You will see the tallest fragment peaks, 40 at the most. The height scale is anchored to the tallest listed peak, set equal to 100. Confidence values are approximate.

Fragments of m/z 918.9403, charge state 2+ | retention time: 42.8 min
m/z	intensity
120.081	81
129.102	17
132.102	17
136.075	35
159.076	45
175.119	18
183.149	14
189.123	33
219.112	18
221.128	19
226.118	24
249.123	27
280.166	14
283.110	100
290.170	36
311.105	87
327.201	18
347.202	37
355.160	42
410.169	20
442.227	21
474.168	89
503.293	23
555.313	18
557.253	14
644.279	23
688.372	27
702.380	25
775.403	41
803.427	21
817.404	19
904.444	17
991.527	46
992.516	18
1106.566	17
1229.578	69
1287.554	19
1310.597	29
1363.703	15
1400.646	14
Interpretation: M[+15.9949]YYSAVDPTKDIFTGL (99%)
Precursor error: +0.5 ppm | Intensity explained: 60% | Stretches of unproven order: M1-Y2, S4-V6, D7-D11
Peak annotations:
120.081	81	imm(F)
129.102	17	?
132.102	17	y1
136.075	35	imm(Y)
159.076	45	int SA
175.119	18	?
183.149	14	?
189.123	33	y2
219.112	18	?
221.128	19	int FT-28
226.118	24	?
249.123	27	int FT
280.166	14	?
283.110	100	a2
290.170	36	y3
311.105	87	b2
327.201	18	int PTK
347.202	37	?
355.160	42	?
410.169	20	b3-64
442.227	21	int DPTK
474.168	89	b3
503.293	23	?
555.313	18	int PTKDI
557.253	14	?
644.279	23	b11^2
688.372	27	?
702.380	25	int PTKDIF
775.403	41	?
803.427	21	?
817.404	19	?
904.444	17	?
991.527	46	?
992.516	18	?
1106.566	17	y10
1229.578	69	?
1287.554	19	b11
1310.597	29	?
1363.703	15	y13
1400.646	14	b12

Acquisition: This one is from Homo sapiens. The sample: material: urine; clinical group: healthy; extract: protein fraction (ultrafiltration retentate, digested); fraction: fraction 3-5; method: LC-MS/MS, Q Exactive. Fragmentation by HCD.